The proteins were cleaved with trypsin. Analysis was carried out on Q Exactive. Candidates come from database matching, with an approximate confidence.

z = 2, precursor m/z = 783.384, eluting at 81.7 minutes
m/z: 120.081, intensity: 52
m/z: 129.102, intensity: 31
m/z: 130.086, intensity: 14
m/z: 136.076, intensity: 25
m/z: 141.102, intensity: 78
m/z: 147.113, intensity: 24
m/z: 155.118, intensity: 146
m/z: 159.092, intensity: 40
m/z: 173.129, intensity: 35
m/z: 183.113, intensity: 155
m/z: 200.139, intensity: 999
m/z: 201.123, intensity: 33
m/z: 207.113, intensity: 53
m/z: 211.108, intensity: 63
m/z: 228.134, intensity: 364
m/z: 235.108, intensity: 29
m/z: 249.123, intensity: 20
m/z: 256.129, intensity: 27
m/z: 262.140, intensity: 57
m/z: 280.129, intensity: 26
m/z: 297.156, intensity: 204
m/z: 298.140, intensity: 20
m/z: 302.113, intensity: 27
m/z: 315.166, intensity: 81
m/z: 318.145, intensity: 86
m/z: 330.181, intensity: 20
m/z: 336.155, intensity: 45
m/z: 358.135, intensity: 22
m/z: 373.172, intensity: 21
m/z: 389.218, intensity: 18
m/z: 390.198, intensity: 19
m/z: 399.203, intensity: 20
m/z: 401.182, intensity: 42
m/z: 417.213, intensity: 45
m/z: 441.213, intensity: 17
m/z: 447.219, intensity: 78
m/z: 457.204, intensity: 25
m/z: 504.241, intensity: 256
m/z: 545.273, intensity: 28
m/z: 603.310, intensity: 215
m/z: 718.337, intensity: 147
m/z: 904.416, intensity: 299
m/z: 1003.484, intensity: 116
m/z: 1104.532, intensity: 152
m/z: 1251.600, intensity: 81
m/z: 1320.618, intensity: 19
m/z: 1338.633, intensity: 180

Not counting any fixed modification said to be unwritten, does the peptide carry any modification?
No reportable modification.

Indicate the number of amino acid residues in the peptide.
14 residues.

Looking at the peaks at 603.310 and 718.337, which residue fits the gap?
The observed gap, 115.027, agrees with the residue mass of aspartate (D), 115.027.

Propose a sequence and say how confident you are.
NISFTVWDVGGQDK
Certainty: 85%
Other possibilities: NLSFTVWDVGGQDK (10%)

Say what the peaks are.
200.14 (a2), 228.13 (b2), 904.42 (y8), 504.24 (y5), 603.31 (y6), 297.16 (b3-H2O), 1338.63 (y12), 183.11 (int(IS-H2O)), 1104.53 (y10), 718.34 (y7), 1003.48 (y9), 318.15 (int(SFT-H2O)), 315.17 (b3), 1251.60 (y11), 447.22 (y4), 211.11 (b2-NH3), 262.14 (y2), 207.11 (int(SF-CO)), 120.08 (imm F), 336.16 (int(SFT)), 401.18 (int(VWD)), 159.09 (imm W), 173.13 (int(IS-CO)), 201.12 (int(IS)), 129.10 (y1-H2O), 235.11 (int(SF)), 545.27 (b5-H2O), 302.11 (int(WD)), 147.11 (y1), 358.14 (int(GGQD)), 373.17 (y3-NH3), 298.14 (b3-NH3), 249.12 (int(FT)), 390.20 (y3), 1320.62 (y12-H2O), 130.09 (y1-NH3)

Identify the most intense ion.
The ion a2 accounts for m/z 200.139: the first 2 residues (NI), charge 1+, minus CO.

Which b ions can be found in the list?
b2 and b3.